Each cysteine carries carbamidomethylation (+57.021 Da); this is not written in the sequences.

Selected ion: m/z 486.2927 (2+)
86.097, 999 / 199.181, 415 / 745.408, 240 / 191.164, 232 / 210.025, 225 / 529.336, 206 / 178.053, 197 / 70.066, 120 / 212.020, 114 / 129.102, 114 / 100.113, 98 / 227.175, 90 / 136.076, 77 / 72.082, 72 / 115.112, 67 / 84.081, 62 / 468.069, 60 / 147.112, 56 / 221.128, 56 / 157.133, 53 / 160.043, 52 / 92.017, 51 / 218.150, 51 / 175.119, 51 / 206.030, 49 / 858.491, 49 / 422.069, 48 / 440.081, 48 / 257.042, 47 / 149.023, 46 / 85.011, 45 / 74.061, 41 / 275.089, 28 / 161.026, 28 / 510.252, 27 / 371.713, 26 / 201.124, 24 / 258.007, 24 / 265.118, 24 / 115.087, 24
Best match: ILSEPTLAK
Confidence: confident, 99%
PTMs: none; Formula: C44H78N10O14; Theoretical neutral mass: 970.5699 Da; Precursor mass error: +1.0 ppm; Explained intensity: 57%; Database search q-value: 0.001; Protein match: Oxidoreductase (PA4017, Q9HX10); Position in protein: 25-33; Organism: Pseudomonas aeruginosa; Residues the ladder does not order: S3-E4, P5-L7
Interpreted peaks:
mz,ion
70.066,P immonium
74.061,T immonium
84.081,K-NH3 immonium
86.097,L/I immonium
129.102,y1-H2O
147.112,y1
199.181,a2
201.124,y2-NH3
218.150,y2
227.175,b2
529.336,y5
745.408,y7
858.491,y8

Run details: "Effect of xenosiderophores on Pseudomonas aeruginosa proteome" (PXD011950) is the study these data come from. Organism of origin: Pseudomonas aeruginosa PAO1. Experimental condition: strain: PAO1; material: cell lysate; medium: iron-starvation medium. Proteins were cut into peptides with trypsin. Instrument used: Q Exactive.